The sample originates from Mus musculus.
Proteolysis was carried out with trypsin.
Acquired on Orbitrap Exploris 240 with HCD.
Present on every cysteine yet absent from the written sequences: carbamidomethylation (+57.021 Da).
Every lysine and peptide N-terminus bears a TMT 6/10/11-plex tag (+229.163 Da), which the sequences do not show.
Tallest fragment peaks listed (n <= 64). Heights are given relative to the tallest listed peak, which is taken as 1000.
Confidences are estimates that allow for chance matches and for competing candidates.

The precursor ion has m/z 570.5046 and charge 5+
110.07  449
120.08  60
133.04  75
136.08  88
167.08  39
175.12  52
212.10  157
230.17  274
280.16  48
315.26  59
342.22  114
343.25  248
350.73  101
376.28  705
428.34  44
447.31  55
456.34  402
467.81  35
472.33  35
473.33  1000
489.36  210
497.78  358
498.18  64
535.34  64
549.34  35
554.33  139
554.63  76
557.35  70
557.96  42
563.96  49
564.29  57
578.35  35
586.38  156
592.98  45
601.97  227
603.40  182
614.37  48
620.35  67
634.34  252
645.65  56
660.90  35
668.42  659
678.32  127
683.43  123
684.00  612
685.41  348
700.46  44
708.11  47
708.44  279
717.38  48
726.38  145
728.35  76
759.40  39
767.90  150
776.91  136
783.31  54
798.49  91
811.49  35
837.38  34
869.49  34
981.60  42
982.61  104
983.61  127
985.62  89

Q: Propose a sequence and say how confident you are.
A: KYEDICPSTHNMDVPNIK, probability 0.99

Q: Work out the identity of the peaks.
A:
m/z 110.07: immonium H
m/z 133.04: immonium C(cam)
m/z 136.08: immonium Y
m/z 212.10: int(PN)
m/z 230.17: intact tag
m/z 342.22: y4-NH3 2+
m/z 350.73: y4 2+
m/z 376.28: y1
m/z 472.33: y2-NH3
m/z 489.36: y2
m/z 497.78: b4 2+
m/z 498.18: int(HNMD)
m/z 554.33: b5 2+
m/z 563.96: b10 3+
m/z 564.29: b10 3+ isotope
m/z 586.38: y3-NH3
m/z 601.97: b11 3+
m/z 603.40: y3
m/z 634.34: b6 2+
m/z 645.65: b12 3+
m/z 683.43: y4-NH3
m/z 684.00: b13 3+
m/z 700.46: y4
m/z 717.38: b8-H2O 2+
m/z 726.38: b8 2+
m/z 767.90: b9-H2O 2+
m/z 776.91: b9 2+

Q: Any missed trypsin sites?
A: The number of missed sites is 1: after K1.